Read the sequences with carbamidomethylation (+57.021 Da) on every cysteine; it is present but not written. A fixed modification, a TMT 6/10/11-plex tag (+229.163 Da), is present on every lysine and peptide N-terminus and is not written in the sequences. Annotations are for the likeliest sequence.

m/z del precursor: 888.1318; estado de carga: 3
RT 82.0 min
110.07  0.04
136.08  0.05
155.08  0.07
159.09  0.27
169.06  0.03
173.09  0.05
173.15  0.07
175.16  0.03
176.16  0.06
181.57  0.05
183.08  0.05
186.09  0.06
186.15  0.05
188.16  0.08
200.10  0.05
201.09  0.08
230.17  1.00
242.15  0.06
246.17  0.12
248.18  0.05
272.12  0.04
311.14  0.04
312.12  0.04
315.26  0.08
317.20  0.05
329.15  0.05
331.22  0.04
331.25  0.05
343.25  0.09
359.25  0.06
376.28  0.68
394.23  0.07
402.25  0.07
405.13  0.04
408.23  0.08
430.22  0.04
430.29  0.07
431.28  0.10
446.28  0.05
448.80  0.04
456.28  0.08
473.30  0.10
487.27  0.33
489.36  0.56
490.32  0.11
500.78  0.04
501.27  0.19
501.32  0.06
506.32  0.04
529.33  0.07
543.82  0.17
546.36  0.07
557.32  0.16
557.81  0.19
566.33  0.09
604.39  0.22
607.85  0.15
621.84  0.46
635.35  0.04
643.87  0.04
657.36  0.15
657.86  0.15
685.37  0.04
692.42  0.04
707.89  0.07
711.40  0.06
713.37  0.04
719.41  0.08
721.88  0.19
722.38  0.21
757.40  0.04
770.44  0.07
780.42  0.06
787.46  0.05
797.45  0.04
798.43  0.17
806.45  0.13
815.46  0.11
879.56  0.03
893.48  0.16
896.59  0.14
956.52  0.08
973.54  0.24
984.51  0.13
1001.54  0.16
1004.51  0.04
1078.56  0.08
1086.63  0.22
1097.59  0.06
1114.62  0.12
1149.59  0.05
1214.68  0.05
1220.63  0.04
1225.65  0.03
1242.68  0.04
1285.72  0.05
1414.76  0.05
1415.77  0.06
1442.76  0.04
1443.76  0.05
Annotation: y1 +K 376.28 | y2 +I 489.36 | y3 +D 604.39 | y4 +D 719.41 | y5 +S 806.45 | y6 +S 893.48 | y8 +GQ 1078.56 | y9 +A 1149.59 | y10 +A 1220.63 | b1 +S 317.20 | b2 +R 473.30 | b6 815.46 | b6(2+) 408.23 | b7 +W 1001.54 | b7(2+) 501.27 | b8 +L 1114.62 | b8(2+) 557.81 | b9 +Q 1242.68 | b9(2+) 621.84 | b10(2+) +A 657.36 | b11 +E 1442.76 | b11(2+) 721.88 | b12(2+) +A 757.40 | y1-17 359.25 | y7-17 1004.51 | b2-17 456.28 | b3-17 557.32 | b5-17 711.40 | b6-18 797.45 | b6-17 798.43 | b7-17 984.51 | b8-17 1097.59 | b9-17 1225.65 | b11-17(2+) 713.37 | a3 546.36 | a6 787.46 | a7 973.54 | a8 1086.63 | a9 1214.68 | a11 1414.76 | int PG 155.08 | int AE-28 173.09 | int AE-18 183.08 | int GQ 186.09 | int QA 200.10 | int AE 201.09 | int LQ 242.15 | int AEA 272.12 | int QAE-18 311.14 | int QAE 329.15 | int SSDD 405.13 | imm(W) 159.09 | intact tag 230.17 | b10(2+) 13C 657.86 | b11(2+) 13C 722.38 | a11 13C 1415.77 | b11 13C 1443.76
Call: SRTPGSWLQAEAAGQSSDDIK (99%)
Mods: only the fixed ones
Share of listed intensity explained: 71%
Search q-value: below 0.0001
Source protein: WAS/WASL-interacting protein family member 3 (Wipf3, P0C7L0)
Location: 451-471
Neutral mass: 2661.374 Da
Stretches of unproven order: T3-S6, G14-Q15

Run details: In terms of species, the sample is from Mus musculus. Recorded for this sample: strain: C57BL/6J background; material: hippocampus; time: postnatal day 20; extract: total proteome (phospho-enrichment flow-through), high-pH reversed-phase fraction; tmt mix: 5 control and 5 Ndr1/2 double knockout hippocampi; fraction: high-pH fraction 4. Enzyme used for proteolysis: trypsin. Note that the data were acquired on Orbitrap Eclipse with HCD fragmentation.